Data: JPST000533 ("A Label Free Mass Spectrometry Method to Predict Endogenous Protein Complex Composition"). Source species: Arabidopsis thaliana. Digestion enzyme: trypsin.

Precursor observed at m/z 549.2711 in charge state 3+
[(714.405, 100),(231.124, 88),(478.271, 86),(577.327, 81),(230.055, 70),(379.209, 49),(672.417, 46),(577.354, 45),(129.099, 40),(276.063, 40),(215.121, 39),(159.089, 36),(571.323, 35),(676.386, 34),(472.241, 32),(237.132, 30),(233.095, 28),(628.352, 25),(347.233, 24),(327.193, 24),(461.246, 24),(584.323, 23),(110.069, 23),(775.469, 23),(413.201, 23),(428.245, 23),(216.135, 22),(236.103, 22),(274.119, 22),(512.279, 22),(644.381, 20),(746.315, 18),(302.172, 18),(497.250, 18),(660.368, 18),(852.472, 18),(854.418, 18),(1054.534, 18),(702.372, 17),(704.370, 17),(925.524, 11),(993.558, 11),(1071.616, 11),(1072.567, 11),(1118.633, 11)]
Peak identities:
Imm-H	110.069
b2	276.063
y3	379.209
y4-NH3	461.246
y4	478.271
y5	577.354
y10-NH3++	584.323
y6	714.405
y9-NH3	1054.534
Call: C[Carbamidomethyl]DWLDNKHVVFGR - 90%
Formula: C73H108N22O20S
Mass error: +5.1 ppm
Bond coverage: 5 of 12
Order not shown by the fragments: C1-D2, W3-K7, F11-R13